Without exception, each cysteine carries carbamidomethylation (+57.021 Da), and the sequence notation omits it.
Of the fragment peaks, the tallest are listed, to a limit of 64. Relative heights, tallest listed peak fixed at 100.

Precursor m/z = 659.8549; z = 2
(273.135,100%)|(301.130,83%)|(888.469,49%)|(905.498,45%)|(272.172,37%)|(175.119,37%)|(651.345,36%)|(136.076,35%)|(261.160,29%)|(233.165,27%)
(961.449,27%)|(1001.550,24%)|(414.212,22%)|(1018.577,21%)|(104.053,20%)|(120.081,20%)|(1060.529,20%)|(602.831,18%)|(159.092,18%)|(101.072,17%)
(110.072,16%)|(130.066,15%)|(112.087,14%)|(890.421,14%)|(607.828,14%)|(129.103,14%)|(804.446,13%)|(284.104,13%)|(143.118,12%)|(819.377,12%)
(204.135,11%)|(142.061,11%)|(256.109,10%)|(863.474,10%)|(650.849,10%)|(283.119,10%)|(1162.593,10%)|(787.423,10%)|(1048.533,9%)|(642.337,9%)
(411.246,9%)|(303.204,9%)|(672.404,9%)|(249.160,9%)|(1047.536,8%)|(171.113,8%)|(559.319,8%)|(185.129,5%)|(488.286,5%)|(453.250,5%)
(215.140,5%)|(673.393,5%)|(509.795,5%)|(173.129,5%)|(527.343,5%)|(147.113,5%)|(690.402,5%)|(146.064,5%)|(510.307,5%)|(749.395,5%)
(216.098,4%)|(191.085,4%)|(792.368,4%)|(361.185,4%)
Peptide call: NWITNYVRPR (prob. 0.99)
Mods: none; Molecular formula: C60H91N19O15; Monoisotopic mass: 1317.6942 Da; Source protein: Acetyl-coenzyme A carboxylase carboxyl transferase subunit beta (accD, A1B3I5); Species: Paracoccus denitrificans; Measured neutral mass: 1317.695 Da
Peak labels:
112.087	imm. R-NH3
136.076	imm. Y
159.092	imm. W
175.119	y1
215.140	int(IT)
216.098	int(TN)
272.172	y2
273.135	a2
283.119	b2-H2O
284.104	b2-NH3
301.130	b2
411.246	y3-NH3
414.212	b3
453.250	y7 2+
509.795	y8 2+
510.307	y4-NH3
527.343	y4
602.831	y9 2+
650.849	p-H2O 2+
651.345	p-NH3 2+
690.402	y5
787.423	y6-NH3
792.368	b6
804.446	y6
888.469	y7-NH3
905.498	y7
1001.550	y8-NH3
1018.577	y8
1047.536	b8
1048.533	b8 isotope

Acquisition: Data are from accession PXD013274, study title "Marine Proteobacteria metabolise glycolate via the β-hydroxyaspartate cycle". The material is from Paracoccus denitrificans PD1222. Protein cleavage by trypsin. Acquired on Q Exactive.